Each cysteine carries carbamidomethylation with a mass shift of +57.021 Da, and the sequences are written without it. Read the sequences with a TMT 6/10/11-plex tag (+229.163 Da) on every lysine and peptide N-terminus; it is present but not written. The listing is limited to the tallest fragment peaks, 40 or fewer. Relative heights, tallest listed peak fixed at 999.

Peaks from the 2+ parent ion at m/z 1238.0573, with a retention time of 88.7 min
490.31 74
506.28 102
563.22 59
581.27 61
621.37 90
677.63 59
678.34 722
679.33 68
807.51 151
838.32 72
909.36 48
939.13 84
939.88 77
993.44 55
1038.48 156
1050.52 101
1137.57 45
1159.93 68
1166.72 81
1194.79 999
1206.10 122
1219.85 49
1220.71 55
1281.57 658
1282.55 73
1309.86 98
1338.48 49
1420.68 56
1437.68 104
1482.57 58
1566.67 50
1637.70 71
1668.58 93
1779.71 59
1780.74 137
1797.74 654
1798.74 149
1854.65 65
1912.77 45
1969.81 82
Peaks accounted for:
- y2 +NK, 490.31
- y3 +M, 621.37
- y4 +W, 807.51
- y5 +W, 993.44
- y6 +G, 1050.52
- y7 +S, 1137.57
- y8 +G, 1194.79
- y10 +QD, 1437.68
- y11 +E, 1566.67
- y12 +A, 1637.70
- y13 +C, 1797.74
- y14 +N[Deamidated], 1912.77
- y15 +G, 1969.81
- b2 +FE, 506.28
- b3 +G, 563.22
- b4 +N[Deamidated], 678.34
- b5 +C, 838.32
- b6 +A, 909.36
- b7 +E, 1038.48
- b9 +QD, 1281.57
- b10 +G, 1338.48
- b12 +SG, 1482.57
- b13 +W, 1668.58
- b14 +W, 1854.65
- y10-NH3, 1420.68
- y13-H2O, 1779.71
- y13-NH3, 1780.74
- b4 M+1, 679.33
- b9 M+1, 1282.55
- y13 M+1, 1798.74
Possible sequences:
- FEGN[Deamidated]CAEQDGSGWWMNK (confidence 99%)
Mods: deamidation on N4 | Formula: C102[13C]8H157N25[15N]2O34S2 | Monoisotopic mass: 2474.1037 Da | Mass error: -1.5 ppm | Matched intensity: 87% | Bond coverage: 13 of 16 | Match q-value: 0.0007 | Protein match: Fibrinogen gamma chain (FGG, P02679) | Position in protein: 348-364 | Organism: Homo sapiens

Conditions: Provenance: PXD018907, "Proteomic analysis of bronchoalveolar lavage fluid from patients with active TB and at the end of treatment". The origin of the sample is Homo sapiens. Recorded for this sample: material: bronchoalveolar lavage fluid supernatant; mixed groups: active TB pretreatment and end of treatment in one TMT set; extract: albumin and IgG depleted, C18 StageTip fractionated peptides; fraction: fraction 3. The proteins underwent trypsin digestion. The fragmentation method was CID, and the measurements were made on Orbitrap Fusion Lumos. Fragment m/z values are accurate only to about 0.5.